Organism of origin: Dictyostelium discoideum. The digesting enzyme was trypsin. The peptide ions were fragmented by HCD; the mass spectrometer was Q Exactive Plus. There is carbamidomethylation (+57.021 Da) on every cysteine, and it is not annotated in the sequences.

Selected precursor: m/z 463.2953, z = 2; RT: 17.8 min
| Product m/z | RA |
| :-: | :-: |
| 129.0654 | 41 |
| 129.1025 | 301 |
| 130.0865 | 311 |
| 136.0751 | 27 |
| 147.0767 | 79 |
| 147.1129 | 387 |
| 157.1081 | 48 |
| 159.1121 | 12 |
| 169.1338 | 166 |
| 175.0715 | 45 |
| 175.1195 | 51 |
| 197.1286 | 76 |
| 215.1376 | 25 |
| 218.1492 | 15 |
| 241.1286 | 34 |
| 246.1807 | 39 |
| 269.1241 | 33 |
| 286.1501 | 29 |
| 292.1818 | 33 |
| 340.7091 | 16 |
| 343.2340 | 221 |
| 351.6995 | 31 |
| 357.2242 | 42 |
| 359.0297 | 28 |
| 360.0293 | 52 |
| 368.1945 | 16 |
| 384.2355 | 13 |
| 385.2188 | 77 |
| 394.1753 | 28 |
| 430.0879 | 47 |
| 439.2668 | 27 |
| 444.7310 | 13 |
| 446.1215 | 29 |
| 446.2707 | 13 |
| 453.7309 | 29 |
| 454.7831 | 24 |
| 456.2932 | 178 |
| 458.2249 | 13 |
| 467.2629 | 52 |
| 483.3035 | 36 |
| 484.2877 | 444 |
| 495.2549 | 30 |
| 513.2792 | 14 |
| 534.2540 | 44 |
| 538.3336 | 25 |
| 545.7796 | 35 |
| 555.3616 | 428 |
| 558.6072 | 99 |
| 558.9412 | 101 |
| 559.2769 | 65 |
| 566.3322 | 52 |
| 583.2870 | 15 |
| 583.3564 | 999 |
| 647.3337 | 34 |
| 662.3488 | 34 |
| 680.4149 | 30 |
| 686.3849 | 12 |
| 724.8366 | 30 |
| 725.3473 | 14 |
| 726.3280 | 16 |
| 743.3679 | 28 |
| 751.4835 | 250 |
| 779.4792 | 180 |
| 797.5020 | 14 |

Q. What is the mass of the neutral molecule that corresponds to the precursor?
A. Neutral mass = 2 × (m/z − 1.00728) = 924.576 Da.

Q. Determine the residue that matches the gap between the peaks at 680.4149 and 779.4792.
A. The gap amounts to 99.0643; the matching residue is valine (V) at residue mass 99.0684.

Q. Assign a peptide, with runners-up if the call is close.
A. REVVVPVK (prob. 99%)

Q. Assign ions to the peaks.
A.
m/z 147.1129: y1
m/z 246.1807: y2
m/z 343.2340: y3
m/z 286.1501: b2
m/z 385.2188: b3
m/z 484.2877: b4
m/z 583.3564: b5
m/z 292.1818: b5++
m/z 680.4149: b6
m/z 340.7091: b6++
m/z 779.4792: b7
m/z 129.1025: y1-H2O
m/z 130.0865: y1-NH3
m/z 269.1241: b2-NH3
m/z 368.1945: b3-NH3
m/z 467.2629: b4-NH3
m/z 566.3322: b5-NH3
m/z 357.2242: a3
m/z 456.2932: a4
m/z 555.3616: a5
m/z 751.4835: a7
m/z 454.7831: p-NH3++
m/z 169.1338: internal VP-CO
m/z 197.1286: internal VP
Probable co-eluting peptide: RLNETEISNDAK (3+, m/z 463.90): y2 218.1492, b3 384.2355, b4 513.2792, y5 534.2540, y6 647.3337, b6 743.3679